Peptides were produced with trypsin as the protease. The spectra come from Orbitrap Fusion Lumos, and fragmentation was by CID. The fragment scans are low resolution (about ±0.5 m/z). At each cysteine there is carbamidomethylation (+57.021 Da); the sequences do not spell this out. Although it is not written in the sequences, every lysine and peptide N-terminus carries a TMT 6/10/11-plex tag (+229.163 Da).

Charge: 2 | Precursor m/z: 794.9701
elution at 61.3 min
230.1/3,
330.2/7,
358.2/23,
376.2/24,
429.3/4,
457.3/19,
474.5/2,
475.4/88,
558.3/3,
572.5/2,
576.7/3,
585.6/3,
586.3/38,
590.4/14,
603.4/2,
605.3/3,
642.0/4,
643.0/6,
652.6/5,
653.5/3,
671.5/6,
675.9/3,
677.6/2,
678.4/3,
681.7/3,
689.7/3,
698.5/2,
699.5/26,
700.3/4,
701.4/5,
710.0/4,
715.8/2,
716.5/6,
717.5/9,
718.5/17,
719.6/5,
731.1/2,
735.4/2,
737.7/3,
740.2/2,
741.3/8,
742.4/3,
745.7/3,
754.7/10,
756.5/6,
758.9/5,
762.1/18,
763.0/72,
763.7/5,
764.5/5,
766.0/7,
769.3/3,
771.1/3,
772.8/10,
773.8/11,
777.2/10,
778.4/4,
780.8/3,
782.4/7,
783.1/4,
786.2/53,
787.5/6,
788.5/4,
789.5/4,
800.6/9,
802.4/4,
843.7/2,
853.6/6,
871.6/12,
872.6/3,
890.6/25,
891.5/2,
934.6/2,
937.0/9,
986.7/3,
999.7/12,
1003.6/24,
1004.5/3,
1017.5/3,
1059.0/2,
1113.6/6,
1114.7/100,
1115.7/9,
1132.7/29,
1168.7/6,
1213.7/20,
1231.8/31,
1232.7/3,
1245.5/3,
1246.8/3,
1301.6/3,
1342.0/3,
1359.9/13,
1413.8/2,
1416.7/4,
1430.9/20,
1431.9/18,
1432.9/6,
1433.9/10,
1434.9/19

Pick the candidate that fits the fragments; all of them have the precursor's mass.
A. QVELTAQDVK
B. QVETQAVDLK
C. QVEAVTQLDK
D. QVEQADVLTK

Answer: A (QVELTAQDVK).

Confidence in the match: 99%
Assigned peaks: a1 at 330.2; b1 at 358.2; y1 at 376.2; a2 at 429.3; b2 at 457.3; y2 at 475.4; b3 at 586.3; y3 at 590.4; a4 at 671.5; b4 at 699.5; b4 M+1 at 700.3; y4 at 718.5; y4 M+1 at 719.6; b5-H2O at 782.4; precursor-H2O^2+ at 786.2; b5 at 800.6; b6-H2O at 853.6; b6 at 871.6; y6 at 890.6; y6 M+1 at 891.5; y7-NH3 at 986.7; b7 at 999.7; y7 at 1003.6; y7 M+1 at 1004.5; b8 at 1114.7; y8 at 1132.7; b9 at 1213.7; y9 at 1231.8; y9 M+1 at 1232.7